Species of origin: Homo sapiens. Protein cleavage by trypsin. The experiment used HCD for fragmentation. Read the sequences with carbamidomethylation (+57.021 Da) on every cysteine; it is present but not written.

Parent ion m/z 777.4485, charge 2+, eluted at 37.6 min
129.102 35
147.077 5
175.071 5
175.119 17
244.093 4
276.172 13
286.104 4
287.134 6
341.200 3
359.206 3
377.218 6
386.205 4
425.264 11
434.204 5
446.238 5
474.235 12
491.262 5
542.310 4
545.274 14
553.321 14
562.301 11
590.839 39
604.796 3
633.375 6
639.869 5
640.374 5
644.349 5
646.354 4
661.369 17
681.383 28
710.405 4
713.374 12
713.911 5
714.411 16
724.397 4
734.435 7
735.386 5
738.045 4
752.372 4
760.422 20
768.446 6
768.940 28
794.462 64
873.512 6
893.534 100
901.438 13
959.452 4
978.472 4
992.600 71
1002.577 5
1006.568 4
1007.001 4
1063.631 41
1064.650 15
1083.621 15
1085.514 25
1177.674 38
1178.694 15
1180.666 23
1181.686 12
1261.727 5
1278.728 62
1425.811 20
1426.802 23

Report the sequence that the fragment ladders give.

The precursor sits at m/z 777.4485 with charge 2+, so the neutral mass is 1552.882 Da.

Here is the y series, read from the C-terminus and starting from water plus a proton (19.018):
y1 175.119: +156.101 = R
y3 425.264: +250.145 = a gap (could be H + L/I, in either order)
y4 553.321: +128.057 = Q
y5 681.383: +128.062 = Q
y6 794.462: +113.079 = L/I
y7 893.534: +99.072 = V
y8 992.600: +99.066 = V
y9 1063.631: +71.031 = A
y10 1177.674: +114.043 = N
y11 1278.728: +101.054 = T
y12 1425.811: +147.083 = F
From: last y ion; to: whole peptide (MH+); difference: 128.08 = K

b series, read from the N-terminus, beginning at a proton (1.007):
b2 276.172: +275.165 = a gap (could be F + K, in either order)
b3 377.218: +101.046 = T
b4 491.262: +114.044 = N
b5 562.301: +71.039 = A
b6 661.369: +99.068 = V
b7 760.422: +99.053 = V
b8 873.512: +113.090 = L/I

Together the steps give KFTNAVVLQQ{250.145}R, with each open stretch written as its mass. Each L may be isoleucine.

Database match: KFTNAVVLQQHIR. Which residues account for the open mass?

- HI: calculated 250.143, observed 250.145
The whole peptide comes to 1552.884 Da, against 1552.882 measured.

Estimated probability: 0.99
Marked peaks:
- y1, 175.119
- b2, 276.172
- int. TNA, 287.134
- b3-H2O, 359.206
- b3, 377.218
- int. TNAV, 386.205
- y3, 425.264
- int. FTNA, 434.204
- b4-NH3, 474.235
- b4, 491.262
- b5-NH3, 545.274
- y4, 553.321
- b5, 562.301
- a6, 633.375
- y11++, 639.869
- y11++ 13C, 640.374
- b6-NH3, 644.349
- b6, 661.369
- y5, 681.383
- b7, 760.422
- parent-H2O++, 768.446
- parent-NH3++, 768.940
- y6, 794.462
- b8, 873.512
- y7, 893.534
- y8, 992.600
- y9, 1063.631
- y10, 1177.674
- y11, 1278.728
- y12, 1425.811
- y12 13C, 1426.802